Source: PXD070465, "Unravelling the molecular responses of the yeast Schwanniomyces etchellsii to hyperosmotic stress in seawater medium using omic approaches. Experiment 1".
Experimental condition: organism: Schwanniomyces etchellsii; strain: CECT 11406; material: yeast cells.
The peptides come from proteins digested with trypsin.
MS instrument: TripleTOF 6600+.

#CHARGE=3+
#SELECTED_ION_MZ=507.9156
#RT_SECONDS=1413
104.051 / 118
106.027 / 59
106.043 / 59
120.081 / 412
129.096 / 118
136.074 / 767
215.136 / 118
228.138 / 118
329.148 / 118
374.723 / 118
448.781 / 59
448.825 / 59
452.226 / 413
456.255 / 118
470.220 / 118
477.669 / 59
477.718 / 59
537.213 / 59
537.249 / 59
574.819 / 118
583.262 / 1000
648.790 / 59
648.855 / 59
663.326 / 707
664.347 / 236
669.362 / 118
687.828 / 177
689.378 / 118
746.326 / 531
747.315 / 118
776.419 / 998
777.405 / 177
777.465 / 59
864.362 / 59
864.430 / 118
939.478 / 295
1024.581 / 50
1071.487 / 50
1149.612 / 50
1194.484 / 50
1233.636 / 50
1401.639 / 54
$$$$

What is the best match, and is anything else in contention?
{"FFRPDIYMNYR": "99%"}

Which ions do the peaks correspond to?
104.051 is Imm-M, 120.081 is Imm-F, 136.074 is Imm-Y, 452.226 is y3, 583.262 is y4, 663.326 is b5, 687.828 is y10++, 746.326 is y5, 776.419 is b6, 939.478 is b7, 1071.487 is y8

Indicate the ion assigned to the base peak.
Peak m/z 583.262 -> y4: the last 4 residues (MNYR), charge 1+.

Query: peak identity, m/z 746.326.
Ion: y5. m/z: 746.326. Corresponds to the last 5 residues (YMNYR), charge 1+.

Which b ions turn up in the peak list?
b5, b6 and b7.

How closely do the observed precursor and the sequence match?
The error is +1.0 ppm relative to the theoretical m/z of 507.9151.